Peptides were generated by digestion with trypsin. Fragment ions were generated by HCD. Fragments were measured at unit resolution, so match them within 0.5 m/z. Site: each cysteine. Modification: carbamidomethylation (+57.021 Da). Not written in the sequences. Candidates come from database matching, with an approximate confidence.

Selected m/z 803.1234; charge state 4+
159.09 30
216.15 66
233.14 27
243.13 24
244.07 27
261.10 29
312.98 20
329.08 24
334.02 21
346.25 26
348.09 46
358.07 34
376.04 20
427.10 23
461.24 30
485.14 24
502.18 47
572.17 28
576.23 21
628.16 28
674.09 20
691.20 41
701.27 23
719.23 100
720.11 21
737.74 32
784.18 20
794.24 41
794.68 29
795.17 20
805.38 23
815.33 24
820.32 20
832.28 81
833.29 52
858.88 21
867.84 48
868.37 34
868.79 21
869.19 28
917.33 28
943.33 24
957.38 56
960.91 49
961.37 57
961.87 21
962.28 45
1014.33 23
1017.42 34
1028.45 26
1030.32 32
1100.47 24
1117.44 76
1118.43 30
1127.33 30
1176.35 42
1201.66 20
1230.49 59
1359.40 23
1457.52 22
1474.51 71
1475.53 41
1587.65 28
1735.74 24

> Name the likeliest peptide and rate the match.
KNSGDGCLESQLSVFLDEICHETELSNK [almost certain]

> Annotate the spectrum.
[(243.13, "b2+ or y2-H2O+"), (244.07, "y2-NH3+"), (261.10, "y2+"), (312.98, "b3-NH3+"), (346.25, "y6++"), (348.09, "y3+"), (461.24, "y4+"), (485.14, "b5-NH3+"), (502.18, "b5+"), (572.17, "y5-H2O+"), (691.20, "y6+"), (701.27, "b7-H2O+"), (719.23, "b7+"), (720.11, "b7+ isotope"), (794.24, "y13++"), (815.33, "b8-NH3+"), (820.32, "y7+"), (832.28, "b8+"), (833.29, "b8+ isotope"), (858.88, "y14-H2O++"), (867.84, "y14++"), (943.33, "b9-H2O+"), (957.38, "y8+"), (960.91, "y16++"), (1017.42, "y17++"), (1030.32, "b10-H2O+"), (1100.47, "y9-NH3+"), (1117.44, "y9+"), (1118.43, "y9+ isotope"), (1127.33, "b20++"), (1176.35, "b11+"), (1230.49, "y10+"), (1359.40, "y11+"), (1457.52, "y12-NH3+ or b14-H2O+"), (1474.51, "y12+"), (1475.53, "y12+ isotope"), (1587.65, "y13+"), (1735.74, "b16+")]

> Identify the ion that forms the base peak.
m/z 719.23, ion b7+, the first 7 residues (KNSGDGC), charge 1+.

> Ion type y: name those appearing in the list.
y2, y3, y4, y6, y7, y8, y9, y10, y11, y12, y13, y14, y16 and y17.